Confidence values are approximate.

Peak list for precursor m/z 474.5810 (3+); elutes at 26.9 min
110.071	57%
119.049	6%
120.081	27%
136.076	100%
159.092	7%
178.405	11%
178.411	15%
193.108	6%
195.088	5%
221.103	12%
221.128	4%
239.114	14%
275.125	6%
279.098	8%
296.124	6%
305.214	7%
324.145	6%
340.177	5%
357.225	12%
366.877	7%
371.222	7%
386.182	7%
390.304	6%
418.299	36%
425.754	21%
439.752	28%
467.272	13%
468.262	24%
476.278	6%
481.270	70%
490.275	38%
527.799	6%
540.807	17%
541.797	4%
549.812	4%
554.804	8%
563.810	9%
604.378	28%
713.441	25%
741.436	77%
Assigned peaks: [(296.12, "y(2)"), (418.30, "b(1)"), (604.38, "b(2)"), (741.44, "b(3)"), (371.22, "b(3)²⁺"), (439.75, "b(4)²⁺"), (490.28, "b(5)²⁺"), (563.81, "b(6)²⁺"), (279.10, "y(2)-NH3"), (481.27, "b(5)-H2O²⁺"), (554.80, "b(6)-H2O²⁺"), (390.30, "a(1)"), (713.44, "a(3)"), (221.10, "HT-H2O internal"), (239.11, "HT internal"), (275.13, "HH internal"), (324.15, "WH internal"), (386.18, "HTF internal"), (110.07, "immonium H"), (120.08, "immonium F"), (136.08, "immonium Y"), (159.09, "immonium W"), (305.21, "whole tag")]
Candidate sequences:
* (+304.21)-IWHHTFYN | 98%
Mods: a TMTpro tag on the N-terminus
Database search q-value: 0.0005
Observed mass: 1420.721 Da
Peptide ends: one end was not made by the enzyme

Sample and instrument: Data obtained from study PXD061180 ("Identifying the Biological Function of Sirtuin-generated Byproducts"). The specimen is from Homo sapiens. Conditions of this sample: strain: HCT116; material: cell lysate; extract: soluble fraction after 48-58 °C heat gradient; multiplexed treatments: water control, O-acetyl-ADP-ribose, ADP-ribose, nicotinamide, NAD, AMP (1 mM each). The digestion used trypsin. Acquisition: HCD on Orbitrap Fusion Lumos.